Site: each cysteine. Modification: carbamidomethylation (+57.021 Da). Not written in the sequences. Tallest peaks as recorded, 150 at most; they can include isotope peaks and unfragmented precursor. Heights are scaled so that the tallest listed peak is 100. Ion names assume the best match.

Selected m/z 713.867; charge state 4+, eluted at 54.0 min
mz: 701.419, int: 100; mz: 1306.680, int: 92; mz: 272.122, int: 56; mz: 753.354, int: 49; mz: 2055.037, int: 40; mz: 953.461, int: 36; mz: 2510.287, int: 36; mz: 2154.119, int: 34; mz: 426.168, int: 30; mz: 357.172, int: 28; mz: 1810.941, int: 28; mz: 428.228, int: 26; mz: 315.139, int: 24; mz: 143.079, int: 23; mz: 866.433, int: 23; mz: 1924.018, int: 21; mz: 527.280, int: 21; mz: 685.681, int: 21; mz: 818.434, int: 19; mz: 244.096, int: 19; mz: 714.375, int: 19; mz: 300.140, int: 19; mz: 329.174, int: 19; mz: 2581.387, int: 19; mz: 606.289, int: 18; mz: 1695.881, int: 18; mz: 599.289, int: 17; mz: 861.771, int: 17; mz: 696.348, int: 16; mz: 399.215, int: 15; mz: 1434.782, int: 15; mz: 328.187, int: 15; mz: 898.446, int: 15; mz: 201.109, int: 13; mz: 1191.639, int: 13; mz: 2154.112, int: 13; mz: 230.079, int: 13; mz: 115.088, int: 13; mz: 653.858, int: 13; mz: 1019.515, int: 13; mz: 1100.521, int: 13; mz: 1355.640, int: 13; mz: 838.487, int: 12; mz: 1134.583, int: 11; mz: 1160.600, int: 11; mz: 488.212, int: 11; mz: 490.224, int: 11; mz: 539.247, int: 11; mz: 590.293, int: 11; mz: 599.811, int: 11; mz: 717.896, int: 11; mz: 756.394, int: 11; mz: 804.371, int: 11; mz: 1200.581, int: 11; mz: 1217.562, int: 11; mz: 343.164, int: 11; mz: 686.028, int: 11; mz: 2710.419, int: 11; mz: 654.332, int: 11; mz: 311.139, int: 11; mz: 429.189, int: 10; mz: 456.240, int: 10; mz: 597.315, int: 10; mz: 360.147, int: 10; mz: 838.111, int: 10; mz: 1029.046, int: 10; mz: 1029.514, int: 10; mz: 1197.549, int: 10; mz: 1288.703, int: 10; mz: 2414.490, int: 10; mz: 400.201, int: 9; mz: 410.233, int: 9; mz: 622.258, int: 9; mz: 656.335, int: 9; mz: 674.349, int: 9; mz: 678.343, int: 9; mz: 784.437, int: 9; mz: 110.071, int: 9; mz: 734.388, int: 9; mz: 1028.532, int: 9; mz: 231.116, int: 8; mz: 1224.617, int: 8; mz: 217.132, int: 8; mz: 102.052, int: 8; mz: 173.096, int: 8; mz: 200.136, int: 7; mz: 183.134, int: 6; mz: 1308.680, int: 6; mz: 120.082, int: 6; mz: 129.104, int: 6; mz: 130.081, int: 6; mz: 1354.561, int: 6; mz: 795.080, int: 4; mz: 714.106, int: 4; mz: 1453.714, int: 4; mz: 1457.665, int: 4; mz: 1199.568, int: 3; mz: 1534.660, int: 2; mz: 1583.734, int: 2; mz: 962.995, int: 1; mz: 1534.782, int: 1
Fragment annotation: imm. H = 110.071; a2 = 115.088; imm. F = 120.082; b2 = 143.079; internal-VM = 231.116; b3 = 272.122; internal-DLV = 328.187; b4 = 343.164; internal-PEELH = 606.289; y12++ = 653.858; y25++++ = 678.343; y18+++ = 685.681; y7 = 701.419; y13++ = 717.896; y20+++ = 756.394; y22+++ = 818.434; y8 = 838.487; y18-NH3++ = 1019.515; y21++ = 1191.639; y12-H2O = 1288.703; y12 = 1306.680; y13 = 1434.782; y15 = 1695.881; y16 = 1810.941; y17 = 1924.018; y18 = 2055.037; y19 = 2154.119; y23 = 2510.287; y25 = 2710.419
What it could be:
1. AAEAGADLVMLDNFKPEELHPTAATLK (99%)
Mods: none
Formula: C126H202N32O41S
Calculated monoisotopic mass: 2851.4426 Da
Bond coverage: 15 of 26
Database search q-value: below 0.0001
Precursor neutral mass: 2851.439 Da
Stretches of unproven order: N13-F14, P16-L19, P21-K27

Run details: The proteins underwent trypsin digestion.